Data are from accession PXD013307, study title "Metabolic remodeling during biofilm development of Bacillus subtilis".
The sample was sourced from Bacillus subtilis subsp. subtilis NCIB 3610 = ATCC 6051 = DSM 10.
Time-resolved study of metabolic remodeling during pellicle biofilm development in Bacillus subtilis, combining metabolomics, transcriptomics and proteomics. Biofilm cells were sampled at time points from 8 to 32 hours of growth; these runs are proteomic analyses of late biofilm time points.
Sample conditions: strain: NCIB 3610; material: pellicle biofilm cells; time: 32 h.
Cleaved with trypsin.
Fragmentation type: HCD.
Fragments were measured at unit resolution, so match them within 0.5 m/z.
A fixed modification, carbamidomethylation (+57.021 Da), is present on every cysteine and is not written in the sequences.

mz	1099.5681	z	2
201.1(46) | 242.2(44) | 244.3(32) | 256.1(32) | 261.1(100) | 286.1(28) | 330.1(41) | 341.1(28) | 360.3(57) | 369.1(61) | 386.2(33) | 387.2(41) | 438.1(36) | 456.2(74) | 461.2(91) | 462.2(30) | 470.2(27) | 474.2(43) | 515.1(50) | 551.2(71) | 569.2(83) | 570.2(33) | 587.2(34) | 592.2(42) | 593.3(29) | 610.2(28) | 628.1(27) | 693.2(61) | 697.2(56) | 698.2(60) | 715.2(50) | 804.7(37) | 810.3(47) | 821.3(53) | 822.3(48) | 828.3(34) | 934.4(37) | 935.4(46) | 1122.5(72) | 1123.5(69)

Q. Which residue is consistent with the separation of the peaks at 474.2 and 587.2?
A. Observed 113.0, residue mass 113.1, matched to leucine or isoleucine (L/I).

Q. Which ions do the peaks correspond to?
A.
- y2 +NK, 261.1
- y3 +V, 360.3
- y4 +T, 461.2
- y5 +M, 592.2
- y6 +T, 693.2
- y7 +Q, 821.3
- y8 +I, 934.4
- y10 +GM, 1122.5
- y17++, 935.4
- b2 +TV, 201.1
- b3 +E, 330.1
- b4 +G, 387.2
- b5 +S, 474.2
- b6 +L, 587.2
- b7 +Q, 715.2
- b8 +I, 828.3
- b4-H2O, 369.1
- b5-H2O, 456.2
- b6-H2O, 569.2
- b7-H2O, 697.2
- b8-H2O, 810.3
- y4 M+1, 462.2
- b6-H2O M+1, 570.2

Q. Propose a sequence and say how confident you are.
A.
1) TVEGSLQIFTGMIQTMTVNK (confidence 0.99)

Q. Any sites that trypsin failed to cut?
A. No missed cleavages.